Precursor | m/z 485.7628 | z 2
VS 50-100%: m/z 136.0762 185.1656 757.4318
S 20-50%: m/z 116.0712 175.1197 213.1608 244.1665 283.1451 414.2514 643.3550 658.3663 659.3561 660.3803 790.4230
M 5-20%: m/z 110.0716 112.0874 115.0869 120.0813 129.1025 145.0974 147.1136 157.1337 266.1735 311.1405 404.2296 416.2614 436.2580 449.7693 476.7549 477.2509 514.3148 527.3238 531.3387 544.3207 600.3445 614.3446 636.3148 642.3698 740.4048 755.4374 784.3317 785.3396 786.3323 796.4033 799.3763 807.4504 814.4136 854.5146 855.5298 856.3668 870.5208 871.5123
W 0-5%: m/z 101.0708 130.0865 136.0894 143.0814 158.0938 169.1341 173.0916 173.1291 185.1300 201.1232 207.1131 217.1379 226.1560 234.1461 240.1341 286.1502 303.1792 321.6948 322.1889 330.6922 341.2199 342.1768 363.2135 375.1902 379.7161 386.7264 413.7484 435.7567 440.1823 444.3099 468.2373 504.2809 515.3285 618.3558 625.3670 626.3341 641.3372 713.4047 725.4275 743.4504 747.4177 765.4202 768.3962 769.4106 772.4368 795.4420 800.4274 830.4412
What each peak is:
* 112.09 = imm R-NH3
* 120.08 = imm F
* 136.08 = imm Y
* 158.09 = y1-NH3+
* 175.12 = y1+
* 266.17 = y4++
* 283.15 = a2+
* 311.14 = b2+
* 330.69 = y5++
* 404.23 = y6++
* 440.18 = b3+
* 444.31 = y3+
* 476.75 = p-H2O++
* 477.25 = p-NH3++
* 514.31 = y4-NH3+
* 531.34 = y4+
* 642.37 = y5-H2O+
* 643.36 = y5-NH3+
* 660.38 = y5+
* 790.42 = y6-NH3+
* 796.40 = b6+
* 807.45 = y6+
Potential peptides:
1. YFESLRR, probability 99%
Chemical formula: C44H67N13O12 | Calculated mass: 969.5032 Da | Error: +8.1 ppm | Share of listed intensity explained: 36% | Neutral mass: 969.511 Da | Order not shown by the fragments: L5-R6
Another precursor seems to contribute: VIVNQLQR/2 at m/z 485.30, with b2+ 213.16, y2+ 303.18, y3+ 416.26, y4+ 544.32, y5+ 658.37, y6+ 757.43, y7+ 870.52

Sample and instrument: Organisms in this study: Nitratidesulfovibrio vulgaris str. Hildenborough and Methanococcus maripaludis S2. The sample: material: whole cells; medium: CCMA medium, anaerobic, 37 °C; time: stationary phase. The protein sample was treated with trypsin for digestion. Run on Orbitrap Exploris 480, fragmented with HCD.